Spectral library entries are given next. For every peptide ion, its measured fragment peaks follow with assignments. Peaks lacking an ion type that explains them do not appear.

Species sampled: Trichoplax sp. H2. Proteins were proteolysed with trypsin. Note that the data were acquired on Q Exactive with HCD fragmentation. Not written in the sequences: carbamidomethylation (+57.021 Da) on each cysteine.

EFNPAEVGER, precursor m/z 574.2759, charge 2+
84.045=453 immonium E-18
87.056=384 immonium N
102.055=437 a1
120.081=458 immonium F
129.112=106 immonium R
158.093=112 y1-17
175.118=999 y1
249.123=532 a2
259.107=209 b2-18
277.117=187 b2
361.181=299 y3
373.151=106 b3-18
379.195=230 y7^2
460.249=272 y4
589.291=197 y5
739.367=386 y7-18
757.383=637 y7
Probability correct: 90%